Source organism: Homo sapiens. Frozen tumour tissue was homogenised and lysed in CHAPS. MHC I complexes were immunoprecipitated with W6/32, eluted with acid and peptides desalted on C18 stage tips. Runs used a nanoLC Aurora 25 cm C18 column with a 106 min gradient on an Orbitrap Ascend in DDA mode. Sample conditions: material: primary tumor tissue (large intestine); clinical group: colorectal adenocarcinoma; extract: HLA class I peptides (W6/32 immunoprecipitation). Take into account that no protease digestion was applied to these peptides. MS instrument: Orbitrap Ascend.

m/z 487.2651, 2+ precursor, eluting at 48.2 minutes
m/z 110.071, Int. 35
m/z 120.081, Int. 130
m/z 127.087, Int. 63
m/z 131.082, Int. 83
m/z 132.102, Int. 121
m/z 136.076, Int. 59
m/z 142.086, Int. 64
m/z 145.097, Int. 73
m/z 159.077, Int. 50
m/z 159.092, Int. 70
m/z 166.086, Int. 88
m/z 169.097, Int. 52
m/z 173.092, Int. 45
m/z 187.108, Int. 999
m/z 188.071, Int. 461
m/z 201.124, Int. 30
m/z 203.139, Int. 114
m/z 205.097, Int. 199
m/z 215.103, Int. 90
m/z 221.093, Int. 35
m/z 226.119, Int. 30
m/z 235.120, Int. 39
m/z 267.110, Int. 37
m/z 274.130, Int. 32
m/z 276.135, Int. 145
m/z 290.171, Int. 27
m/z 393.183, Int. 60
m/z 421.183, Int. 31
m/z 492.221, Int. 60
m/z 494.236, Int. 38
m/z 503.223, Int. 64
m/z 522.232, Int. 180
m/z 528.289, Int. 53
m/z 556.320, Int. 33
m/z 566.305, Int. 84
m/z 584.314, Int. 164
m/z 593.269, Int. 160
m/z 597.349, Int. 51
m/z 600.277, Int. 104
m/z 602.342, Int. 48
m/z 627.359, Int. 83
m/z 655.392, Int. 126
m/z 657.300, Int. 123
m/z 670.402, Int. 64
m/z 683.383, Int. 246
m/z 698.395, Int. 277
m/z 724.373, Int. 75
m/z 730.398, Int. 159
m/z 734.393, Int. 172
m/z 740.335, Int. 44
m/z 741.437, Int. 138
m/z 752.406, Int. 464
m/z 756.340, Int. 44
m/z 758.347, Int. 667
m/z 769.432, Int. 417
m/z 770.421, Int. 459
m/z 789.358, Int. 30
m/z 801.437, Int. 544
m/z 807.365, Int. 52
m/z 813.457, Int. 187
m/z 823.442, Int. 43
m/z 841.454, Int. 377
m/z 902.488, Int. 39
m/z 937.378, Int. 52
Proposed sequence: ATAQRVAAW 0.99
Theoretical neutral mass: 972.5141 Da
Precursor mass error: +1.6 ppm
Share of listed intensity explained: 31%
Organism: Homo sapiens
Neutral mass: 972.516 Da
Residues the ladder does not order: none
What each peak is:
y7 801.437
b8-NH3 752.406
b8 769.432
b7 698.395
y1 205.097
y6 730.398
y2 276.135
a8 741.437
b6 627.359
a2 145.097
W immonium 159.092
a7 670.402
b5 528.289
y5 602.342
b2 173.092
y8 902.488
b3-H2O 226.119
Probably mixed in: DVTGPHEAF/2 at m/z 486.72, with y1 166.086, b2 215.103, y4 503.223, y5 600.277, y6 657.300, y7 758.347, b8 807.365